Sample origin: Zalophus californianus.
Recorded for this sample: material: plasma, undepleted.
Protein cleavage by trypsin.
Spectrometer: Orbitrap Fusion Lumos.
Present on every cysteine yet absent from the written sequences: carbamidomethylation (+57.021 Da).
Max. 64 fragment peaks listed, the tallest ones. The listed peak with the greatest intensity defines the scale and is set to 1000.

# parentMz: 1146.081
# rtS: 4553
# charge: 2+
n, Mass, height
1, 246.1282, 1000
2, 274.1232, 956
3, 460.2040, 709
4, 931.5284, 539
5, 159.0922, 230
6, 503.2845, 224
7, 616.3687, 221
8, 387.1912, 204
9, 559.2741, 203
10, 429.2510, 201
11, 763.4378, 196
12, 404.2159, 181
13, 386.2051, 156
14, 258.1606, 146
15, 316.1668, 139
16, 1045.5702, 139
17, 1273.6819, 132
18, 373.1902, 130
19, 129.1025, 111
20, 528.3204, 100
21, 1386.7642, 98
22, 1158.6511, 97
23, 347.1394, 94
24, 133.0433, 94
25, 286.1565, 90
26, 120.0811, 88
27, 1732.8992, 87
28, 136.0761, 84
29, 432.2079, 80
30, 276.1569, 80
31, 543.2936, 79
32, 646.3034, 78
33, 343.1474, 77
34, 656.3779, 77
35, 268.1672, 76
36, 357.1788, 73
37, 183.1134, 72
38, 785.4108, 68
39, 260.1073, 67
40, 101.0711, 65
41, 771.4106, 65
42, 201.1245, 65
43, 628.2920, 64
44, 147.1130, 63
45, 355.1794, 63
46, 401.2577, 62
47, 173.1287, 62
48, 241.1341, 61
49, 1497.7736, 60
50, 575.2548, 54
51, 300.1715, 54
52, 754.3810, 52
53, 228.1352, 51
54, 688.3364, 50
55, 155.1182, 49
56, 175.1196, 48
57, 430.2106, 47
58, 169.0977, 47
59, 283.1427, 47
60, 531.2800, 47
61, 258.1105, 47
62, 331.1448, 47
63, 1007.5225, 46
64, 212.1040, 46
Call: CIWVSMQLDLNPAFLVQEK
Certainty: near certain
Lower-ranked matches: none close
Mods: only the fixed ones; Calculated mass: 2290.1490 Da; Share of listed intensity explained: 87%; Bonds covered: 15 of 18; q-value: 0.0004; Protein: Alpha-2-macroglobulin (LOC113922167, A0A6J2D0A8); Position in protein: 824-842; Species: Zalophus californianus; Order taken from the database: C1-I2, M6-Q7, P12-A13
Labelled peaks: 101.0711 [imm(Q)] | 120.0811 [imm(F)] | 129.1025 [y(1)-H2O] | 133.0433 [a(1)] | 147.1130 [y(1)] | 159.0922 [imm(W)] | 169.0977 [int. PA] | 212.1040 [int. NP] | 228.1352 [int. LN] | 246.1282 [a(2)] | 258.1105 [int. QE] | 258.1606 [int. WV-CO] | 260.1073 [int. MQ] | 274.1232 [b(2)] | 276.1569 [y(2)] | 283.1427 [int. NPA] | 286.1565 [int. WV] | 300.1715 [int. IW] | 316.1668 [int. PAF] | 347.1394 [int. SMQ] | 355.1794 [int. WVS-H2O] | 357.1788 [int. QLD] | 373.1902 [int. WVS] | 386.2051 [y(3)-H2O] | 387.1912 [y(3)-NH3] | 404.2159 [y(3)] | 429.2510 [int. PAFL] | 430.2106 [int. NPAF] | 432.2079 [a(3)] | 460.2040 [b(3)] | 503.2845 [y(4)] | 528.3204 [int. PAFLV] | 531.2800 [a(4)] | 559.2741 [b(4)] | 616.3687 [y(5)] | 628.2920 [b(5)-H2O] | 646.3034 [b(5)] | 656.3779 [int. PAFLVQ] | 763.4378 [y(6)] | 931.5284 [y(8)] | 1045.5702 [y(9)] | 1158.6511 [y(10)] | 1273.6819 [y(11)] | 1386.7642 [y(12)] | 1732.8992 [y(15)]